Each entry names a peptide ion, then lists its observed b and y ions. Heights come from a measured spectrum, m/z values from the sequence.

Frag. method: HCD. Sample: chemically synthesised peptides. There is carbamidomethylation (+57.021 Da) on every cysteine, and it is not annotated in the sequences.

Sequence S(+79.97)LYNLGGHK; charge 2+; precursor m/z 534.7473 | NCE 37
147.113 17 y1
281.090 6 b2
284.172 32 y2
341.193 18 y3
394.706 13 y7++
398.215 64 y4
444.153 5 b3
451.248 16 y8++
511.299 55 y5
625.342 100 y6
788.405 80 y7
901.489 9 y8

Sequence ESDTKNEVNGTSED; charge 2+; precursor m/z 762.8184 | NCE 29
134.045 4 y1
217.082 100 b2
263.087 21 y2
332.109 32 b3
350.119 51 y3
433.157 17 b4
451.167 6 y4
508.189 18 y5
537.739 9 b10++
561.251 8 b5
622.231 24 y6
675.294 11 b6
721.300 8 y7
804.337 23 b7
850.342 8 y8
903.405 45 b8
1017.448 24 b9
1074.470 12 b10
1175.517 18 b11
1193.528 8 y11
1262.550 5 b12
1308.555 9 y12

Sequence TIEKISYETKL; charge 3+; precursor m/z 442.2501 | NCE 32
132.102 17 y1
215.139 63 b2
260.197 60 y2
344.182 5 b3
361.245 59 y3
472.277 32 b4
490.287 29 y4
491.284 29 y8++
555.806 14 y9++
585.361 6 b5
612.348 14 y10++
653.350 24 y5
672.393 8 b6
740.383 100 y6
835.456 10 b7
853.467 67 y7
981.562 14 y8
1110.604 6 y9

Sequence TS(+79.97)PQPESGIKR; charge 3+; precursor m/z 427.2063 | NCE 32
175.119 44 y1
208.653 3 y3++
237.163 9 y4++
269.053 16 b2
280.679 48 y5++
303.214 21 y2
345.201 4 y6++
393.727 100 y7++
416.298 11 y3
457.756 3 y8++
473.319 33 y4
506.283 6 y9++
560.352 78 y5
689.394 15 y6
786.447 90 y7
914.505 4 y8

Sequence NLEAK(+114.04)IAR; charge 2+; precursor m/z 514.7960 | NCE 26
175.119 7 y1
228.134 40 b2
246.156 11 y2
336.711 3 y5++
357.177 16 b3
359.240 12 y3
392.222 9 b6++
401.233 5 y6++
428.214 3 b4
457.775 24 y7++
601.378 15 y4
670.352 2 b5
672.415 52 y5
783.436 6 b6
801.458 100 y6
854.473 3 b7
914.542 3 y7

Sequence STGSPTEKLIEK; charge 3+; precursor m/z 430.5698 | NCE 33
147.113 25 y1
189.087 23 b2
246.108 3 b3
276.155 14 y2
389.239 10 y3
479.284 100 y8++
502.324 11 y4
522.800 14 y9++
551.311 23 y10++
601.835 5 y11++
630.419 10 y5
759.461 13 y6
860.509 21 y7
957.562 16 y8